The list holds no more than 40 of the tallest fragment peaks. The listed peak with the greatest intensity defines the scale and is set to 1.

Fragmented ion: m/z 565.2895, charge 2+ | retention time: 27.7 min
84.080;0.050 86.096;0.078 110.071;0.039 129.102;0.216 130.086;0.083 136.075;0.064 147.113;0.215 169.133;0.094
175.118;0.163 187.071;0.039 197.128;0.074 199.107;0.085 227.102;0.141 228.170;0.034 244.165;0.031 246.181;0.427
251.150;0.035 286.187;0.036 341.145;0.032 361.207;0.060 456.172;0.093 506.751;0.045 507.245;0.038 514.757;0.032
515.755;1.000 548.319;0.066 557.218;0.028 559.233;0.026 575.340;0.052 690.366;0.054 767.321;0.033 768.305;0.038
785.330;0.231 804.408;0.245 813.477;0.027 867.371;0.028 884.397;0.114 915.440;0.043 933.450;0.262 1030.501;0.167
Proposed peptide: VPENDTLDVK
Chance of being right: 0.99
Modified residues: none
Calculated mass: 1128.5663 Da
Mass error: -1.6 ppm
Share of listed intensity explained: 81%
Cleavages seen: 8 of 9
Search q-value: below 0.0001
Order not shown by the fragments: T6-L7
Fragment matches:
515.755  y(9)^2
246.181  y(2)
933.450  y(8)
804.408  y(7)
129.102  y(1)-H2O
147.113  y(1)
1030.501  y(9)
227.102  int(PE)
884.397  b(8)
169.133  a(2)
456.172  int(PEND)
199.107  int(PE-CO)
130.086  y(1)-NH3
86.096  L/I immonium
197.128  b(2)
361.207  y(3)
690.366  y(6)
575.340  y(5)
84.080  K-NH3 immonium
506.751  y(9)-H2O^2
915.440  y(8)-H2O
507.245  y(9)-NH3^2
228.170  y(2)-H2O
341.145  int(PEN)
867.371  b(8)-NH3
557.218  int(PENDT)

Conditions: The sample derives from Prevotella intermedia ATCC 25611 = DSM 20706. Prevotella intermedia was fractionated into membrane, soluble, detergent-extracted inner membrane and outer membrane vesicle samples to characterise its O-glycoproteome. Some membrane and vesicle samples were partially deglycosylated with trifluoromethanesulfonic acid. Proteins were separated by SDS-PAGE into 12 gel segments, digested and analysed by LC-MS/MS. Recorded for this sample: strain: ATCC 25611. Protease used: trypsin. Instrument of acquisition: Orbitrap Fusion Lumos.